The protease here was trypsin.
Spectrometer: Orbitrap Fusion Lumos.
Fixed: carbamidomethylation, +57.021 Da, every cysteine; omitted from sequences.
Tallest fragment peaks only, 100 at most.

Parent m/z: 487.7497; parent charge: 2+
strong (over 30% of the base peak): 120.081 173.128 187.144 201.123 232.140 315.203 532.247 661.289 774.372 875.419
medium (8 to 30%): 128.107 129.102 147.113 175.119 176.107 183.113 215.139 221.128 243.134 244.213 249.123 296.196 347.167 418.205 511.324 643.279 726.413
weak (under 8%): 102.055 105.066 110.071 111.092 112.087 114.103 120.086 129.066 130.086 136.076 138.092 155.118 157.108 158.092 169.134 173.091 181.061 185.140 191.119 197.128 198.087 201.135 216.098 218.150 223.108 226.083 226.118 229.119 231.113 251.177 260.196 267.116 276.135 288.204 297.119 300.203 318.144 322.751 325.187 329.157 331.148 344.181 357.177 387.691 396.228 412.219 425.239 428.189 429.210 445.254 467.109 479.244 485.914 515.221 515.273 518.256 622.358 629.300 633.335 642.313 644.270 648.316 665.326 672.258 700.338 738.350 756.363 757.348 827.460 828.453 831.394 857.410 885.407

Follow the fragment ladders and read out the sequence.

The precursor sits at m/z 487.7497 with charge 2+, so the neutral mass is 973.485 Da.

y series | from C-terminus | start H2O + H+ (19.018):
y1 175.119: +156.101 = R
y2 232.140: +57.021 = G
y3 347.167: +115.027 = D
y4 418.205: +71.038 = A
y5 532.247: +114.042 = N
y6 661.289: +129.042 = E
y7 774.372: +113.083 = L/I
y8 875.419: +101.047 = T
Between the last y ion and the whole peptide (MH+): 99.07 = V

Peptide: VTLENADGR | calculated mass: 973.483 Da. The mass differences alone cannot distinguish L from I.

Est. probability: 0.99
Peak labels: 175.119 is y1; 232.140 is y2; 347.167 is y3; 418.205 is y4; 532.247 is y5; 661.289 is y6; 331.148 is y6^2; 774.372 is y7; 387.691 is y7^2; 875.419 is y8; 201.123 is b2; 157.108 is y1-H2O; 158.092 is y1-NH3; 329.157 is y3-H2O; 515.221 is y5-NH3; 643.279 is y6-H2O; 756.363 is y7-H2O; 757.348 is y7-NH3; 857.410 is y8-H2O; 429.210 is y8-H2O^2; 183.113 is b2-H2O; 296.196 is b3-H2O; 425.239 is b4-H2O; 173.128 is a2; 187.144 is int. TL-CO; 197.128 is int. TL-H2O; 215.139 is int. TL; 243.134 is int. LE; 344.181 is int. TLE; 357.177 is int. LEN; 102.055 is Imm-E; 112.087 is Imm-R-NH3
Likely interfering peptide: FTSQPVPAK (2+), giving 147.113 is y1; 218.150 is y2; 249.123 is b2; 315.203 is y3; 511.324 is y5; 726.413 is y7; 827.460 is y8